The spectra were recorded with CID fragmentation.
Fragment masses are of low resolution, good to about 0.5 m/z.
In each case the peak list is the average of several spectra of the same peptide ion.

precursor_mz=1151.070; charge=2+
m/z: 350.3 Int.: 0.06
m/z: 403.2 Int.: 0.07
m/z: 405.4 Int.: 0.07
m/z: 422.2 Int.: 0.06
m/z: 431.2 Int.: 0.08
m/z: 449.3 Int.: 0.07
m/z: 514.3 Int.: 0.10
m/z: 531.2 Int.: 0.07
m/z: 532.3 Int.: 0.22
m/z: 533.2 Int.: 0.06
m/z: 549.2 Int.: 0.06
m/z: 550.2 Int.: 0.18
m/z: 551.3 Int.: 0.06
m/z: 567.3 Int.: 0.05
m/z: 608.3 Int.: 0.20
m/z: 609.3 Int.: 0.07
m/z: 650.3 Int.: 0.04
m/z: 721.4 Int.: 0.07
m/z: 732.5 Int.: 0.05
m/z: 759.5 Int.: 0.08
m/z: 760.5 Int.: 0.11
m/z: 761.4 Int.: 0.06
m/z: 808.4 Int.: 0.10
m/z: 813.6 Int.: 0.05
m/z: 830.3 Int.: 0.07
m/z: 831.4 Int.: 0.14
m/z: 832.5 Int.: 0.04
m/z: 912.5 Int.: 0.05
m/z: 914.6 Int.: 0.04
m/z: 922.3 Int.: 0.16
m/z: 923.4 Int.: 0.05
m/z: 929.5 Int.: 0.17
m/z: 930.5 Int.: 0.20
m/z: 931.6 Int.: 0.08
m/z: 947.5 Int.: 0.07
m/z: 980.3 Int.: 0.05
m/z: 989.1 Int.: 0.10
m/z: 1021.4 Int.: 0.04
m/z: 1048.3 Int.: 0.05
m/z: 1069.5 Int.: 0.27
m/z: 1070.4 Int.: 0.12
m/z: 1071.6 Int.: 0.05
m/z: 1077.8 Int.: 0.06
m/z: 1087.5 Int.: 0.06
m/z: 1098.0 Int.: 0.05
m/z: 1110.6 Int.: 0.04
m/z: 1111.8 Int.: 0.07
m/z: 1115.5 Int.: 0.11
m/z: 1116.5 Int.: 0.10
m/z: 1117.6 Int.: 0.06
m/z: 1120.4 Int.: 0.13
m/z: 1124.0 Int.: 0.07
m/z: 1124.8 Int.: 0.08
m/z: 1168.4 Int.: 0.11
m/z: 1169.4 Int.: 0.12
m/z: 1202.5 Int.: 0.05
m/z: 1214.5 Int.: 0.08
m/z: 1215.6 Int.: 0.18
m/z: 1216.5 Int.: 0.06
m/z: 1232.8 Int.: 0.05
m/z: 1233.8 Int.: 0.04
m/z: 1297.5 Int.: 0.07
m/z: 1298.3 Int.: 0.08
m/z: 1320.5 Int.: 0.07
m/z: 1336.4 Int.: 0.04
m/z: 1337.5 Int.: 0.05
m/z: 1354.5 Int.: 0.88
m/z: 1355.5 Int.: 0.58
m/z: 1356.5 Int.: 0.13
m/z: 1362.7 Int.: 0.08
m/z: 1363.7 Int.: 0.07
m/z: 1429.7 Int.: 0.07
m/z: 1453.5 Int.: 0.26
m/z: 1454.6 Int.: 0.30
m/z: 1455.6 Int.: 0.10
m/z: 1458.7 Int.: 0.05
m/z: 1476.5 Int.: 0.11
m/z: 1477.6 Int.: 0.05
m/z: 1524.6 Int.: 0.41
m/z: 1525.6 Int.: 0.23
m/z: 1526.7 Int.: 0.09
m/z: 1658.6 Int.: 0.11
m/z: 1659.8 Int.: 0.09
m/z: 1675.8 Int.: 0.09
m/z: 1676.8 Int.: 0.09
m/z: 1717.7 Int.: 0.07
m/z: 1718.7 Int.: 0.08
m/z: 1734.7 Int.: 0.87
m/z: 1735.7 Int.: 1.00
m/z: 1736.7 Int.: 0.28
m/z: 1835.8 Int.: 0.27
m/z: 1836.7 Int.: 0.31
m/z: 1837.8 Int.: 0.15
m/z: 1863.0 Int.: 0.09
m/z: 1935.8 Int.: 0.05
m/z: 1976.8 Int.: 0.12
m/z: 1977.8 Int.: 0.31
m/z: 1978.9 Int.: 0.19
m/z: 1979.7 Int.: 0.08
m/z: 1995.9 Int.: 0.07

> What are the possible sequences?
QHTVTPIAVGEVFNSIWDC(+57.02)K 99%

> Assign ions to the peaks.
422.2 is y3, 608.3 is y4, 808.4 is y6, 922.3 is y7, 1069.5 is y8, 1168.4 is y9, 1297.5 is y10, 1354.5 is y11, 1453.5 is y12, 1524.6 is y13, 1734.7 is y15, 1835.8 is y16, 947.5 is b9, 1337.5 is y11-NH3, 1717.7 is y15-NH3, 549.2 is b5-H2O, 550.2 is b5-NH3, 830.3 is b8-H2O, 831.4 is b8-NH3, 929.5 is b9-H2O, 930.5 is b9-NH3, 1115.5 is b11-H2O, 1214.5 is b12-H2O, 1215.6 is b12-NH3, 1362.7 is b13-NH3, 1675.8 is b16-H2O, 1976.8 is b18-H2O, 1977.8 is b18-NH3, 551.3 is b5-NH3 13C, 609.3 is y4 13C, 832.5 is b8-NH3 13C, 923.4 is y7 13C, 931.6 is b9-NH3 13C, 1070.4 is y8 13C, 1216.5 is b12-NH3 13C, 1355.5 is y11 13C, 1363.7 is b13-NH3 13C, 1525.6 is y13 13C, 1718.7 is y15-NH3 13C, 1735.7 is y15 13C, 1836.7 is y16 13C, 1978.9 is b18-NH3 13C

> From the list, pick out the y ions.
y3, y4, y6, y7, y8, y9, y10, y11, y12, y13, y15 and y16.

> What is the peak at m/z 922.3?
The peak at m/z 922.3 is assigned to y7, which represents the last 7 residues (NSIWDCK), charge 1+.